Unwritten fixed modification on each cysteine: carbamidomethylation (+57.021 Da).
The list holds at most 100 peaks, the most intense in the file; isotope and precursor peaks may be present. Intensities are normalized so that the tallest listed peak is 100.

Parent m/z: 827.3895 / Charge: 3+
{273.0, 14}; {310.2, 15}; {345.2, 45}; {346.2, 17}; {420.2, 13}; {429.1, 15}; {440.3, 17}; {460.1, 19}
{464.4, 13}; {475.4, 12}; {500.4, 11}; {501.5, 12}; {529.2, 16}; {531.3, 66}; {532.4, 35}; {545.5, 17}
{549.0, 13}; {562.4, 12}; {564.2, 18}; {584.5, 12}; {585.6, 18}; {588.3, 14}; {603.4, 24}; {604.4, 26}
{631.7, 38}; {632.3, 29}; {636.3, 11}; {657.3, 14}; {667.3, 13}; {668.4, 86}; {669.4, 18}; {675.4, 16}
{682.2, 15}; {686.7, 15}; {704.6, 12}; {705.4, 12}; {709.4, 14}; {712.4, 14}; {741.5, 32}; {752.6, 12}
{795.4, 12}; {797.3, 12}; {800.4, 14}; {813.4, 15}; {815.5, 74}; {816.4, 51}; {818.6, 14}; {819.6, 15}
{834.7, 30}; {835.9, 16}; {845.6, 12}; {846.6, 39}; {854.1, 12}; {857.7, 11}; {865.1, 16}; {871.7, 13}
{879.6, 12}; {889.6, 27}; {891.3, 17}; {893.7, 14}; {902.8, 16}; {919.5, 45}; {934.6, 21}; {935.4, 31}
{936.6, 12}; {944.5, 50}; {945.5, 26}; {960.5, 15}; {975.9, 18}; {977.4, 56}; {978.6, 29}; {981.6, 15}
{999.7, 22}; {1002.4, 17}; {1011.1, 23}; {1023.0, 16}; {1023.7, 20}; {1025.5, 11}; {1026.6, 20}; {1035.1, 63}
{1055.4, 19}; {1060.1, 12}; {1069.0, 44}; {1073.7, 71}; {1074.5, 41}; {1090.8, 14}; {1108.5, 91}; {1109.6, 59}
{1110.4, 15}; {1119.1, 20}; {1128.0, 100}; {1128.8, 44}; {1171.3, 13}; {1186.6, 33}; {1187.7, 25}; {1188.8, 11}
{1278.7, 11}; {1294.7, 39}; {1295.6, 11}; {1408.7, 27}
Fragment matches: {"345.2": "y3", "531.3": "y5", "668.4": "y6", "815.5": "y7", "944.5": "y8", "1073.7": "y9", "1186.6": "y10", "752.6": "y12^2", "846.6": "b7", "977.4": "b8", "1108.5": "b9", "1294.7": "b10", "704.6": "b11^2", "1011.1": "b16^2", "1069.0": "b17^2", "960.5": "b8-NH3", "669.4": "y6 M+1", "945.5": "y8 M+1", "978.6": "b8 M+1", "1074.5": "y9 M+1", "1109.6": "b9 M+1", "1187.7": "y10 M+1", "1295.6": "b10 M+1"}
Match: EFIRDNAMMWLEEFHADGLR
Probability: 99%
Modified residues: none | Formula: C110H162N30O32S2 | Theoretical neutral mass: 2479.1413 Da | Precursor mass error: +2.2 ppm | Matched intensity: 39% | Bonds covered: 11 of 19 | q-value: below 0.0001 | Precursor neutral mass: 2479.147 Da

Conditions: Biological source: Cutibacterium granulosum DSM 20700. The digestion used trypsin. Instrument = Orbitrap Fusion Lumos; fragmentation = CID. Low-resolution MS/MS; allow 0.5 m/z on fragment masses.